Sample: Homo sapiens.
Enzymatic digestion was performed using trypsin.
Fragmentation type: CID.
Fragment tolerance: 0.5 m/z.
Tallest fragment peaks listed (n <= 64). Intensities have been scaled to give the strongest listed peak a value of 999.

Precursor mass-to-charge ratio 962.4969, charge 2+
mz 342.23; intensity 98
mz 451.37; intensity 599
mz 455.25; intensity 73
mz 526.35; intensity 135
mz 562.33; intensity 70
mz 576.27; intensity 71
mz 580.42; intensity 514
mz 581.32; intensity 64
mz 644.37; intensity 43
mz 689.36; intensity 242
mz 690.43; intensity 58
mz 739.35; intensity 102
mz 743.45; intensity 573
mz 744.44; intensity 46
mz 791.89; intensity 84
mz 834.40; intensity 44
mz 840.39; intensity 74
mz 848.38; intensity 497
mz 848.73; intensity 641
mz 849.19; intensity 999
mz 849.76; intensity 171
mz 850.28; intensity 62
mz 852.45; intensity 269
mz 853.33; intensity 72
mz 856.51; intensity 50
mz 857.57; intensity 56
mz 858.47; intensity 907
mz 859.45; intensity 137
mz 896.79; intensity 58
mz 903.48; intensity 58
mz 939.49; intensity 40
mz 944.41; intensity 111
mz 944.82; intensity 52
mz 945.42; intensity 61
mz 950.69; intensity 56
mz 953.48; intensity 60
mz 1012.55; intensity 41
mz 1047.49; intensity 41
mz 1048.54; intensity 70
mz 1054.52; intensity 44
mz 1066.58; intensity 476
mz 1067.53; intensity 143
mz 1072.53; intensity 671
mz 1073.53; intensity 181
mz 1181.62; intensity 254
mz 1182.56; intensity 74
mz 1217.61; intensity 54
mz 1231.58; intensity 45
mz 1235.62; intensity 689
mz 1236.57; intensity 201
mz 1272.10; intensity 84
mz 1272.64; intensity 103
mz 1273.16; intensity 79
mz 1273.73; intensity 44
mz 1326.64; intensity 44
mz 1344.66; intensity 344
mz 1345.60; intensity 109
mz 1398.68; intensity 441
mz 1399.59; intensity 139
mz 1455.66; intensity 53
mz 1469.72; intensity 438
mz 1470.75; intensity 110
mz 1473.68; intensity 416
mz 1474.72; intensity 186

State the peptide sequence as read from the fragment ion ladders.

Since the precursor at m/z 962.4969 has charge 2+, its neutral mass is 1922.979 Da.

With water plus a proton (19.018) as the starting point, the y ladder from the C-terminus reads:
y1 451.37: +432.35 = K(+304.21)
y2 580.42: +129.05 = E
y3 743.45: +163.03 = Y
y4 858.47: +115.02 = D
y6 1072.53: +214.06 = a gap, perhaps D + V, or L/I + T
y7 1235.62: +163.09 = Y
y8 1398.68: +163.06 = Y
y9 1469.72: +71.04 = A
Subtracting the last y ion from MH+: 454.27 = a gap, left open

b ladder (N-terminus first), start = proton (1.007):
b? 342.23: +341.22 = a gap, left open
b? 455.25: +113.02 = L/I
b? 526.35: +71.10 = A
b? 689.36: +163.01 = Y
b? 852.45: +163.09 = Y
b? 1066.58: +214.13 = a gap, perhaps D + V, or L/I + T
b? 1181.62: +115.04 = D
b? 1344.66: +163.04 = Y
b? 1473.68: +129.02 = E
Gap from the last b ion to MH+ - H2O: 432.30 = K(+304.21)

Result: [341.22]LAYY[214.13]DYEK[+304.2071], incomplete where a mass is shown. Any L could be I.

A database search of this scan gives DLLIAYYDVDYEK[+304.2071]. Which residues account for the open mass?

The gap of 341.22 is DLL, calculated 341.195.
The gap of 214.13 is DV, calculated 214.095.
Whole peptide: calculated 1922.984 Da, measured 1922.979.

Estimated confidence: 0.99
Peak annotations:
ion	m/z
b(3)	342.23
y(1)	451.37
b(4)	455.25
b(5)	526.35
y(2)-H2O	562.33
y(2)	580.42
y(2) isotope	581.32
b(6)	689.36
b(6) isotope	690.43
y(3)	743.45
y(3) isotope	744.44
y(10)++	791.89
b(7)-H2O	834.40
y(4)-H2O	840.39
y(11)++	848.73
b(7)	852.45
b(7) isotope	853.33
y(4)	858.47
y(4) isotope	859.45
parent-H2O++	953.48
b(9)-H2O	1048.54
y(6)-H2O	1054.52
b(9)	1066.58
b(9) isotope	1067.53
y(6)	1072.53
y(6) isotope	1073.53
b(10)	1181.62
b(10) isotope	1182.56
y(7)-H2O	1217.61
y(7)	1235.62
y(7) isotope	1236.57
b(11)-H2O	1326.64
b(11)	1344.66
b(11) isotope	1345.60
y(8)	1398.68
y(8) isotope	1399.59
b(12)-H2O	1455.66
y(9)	1469.72
y(9) isotope	1470.75
b(12)	1473.68
b(12) isotope	1474.72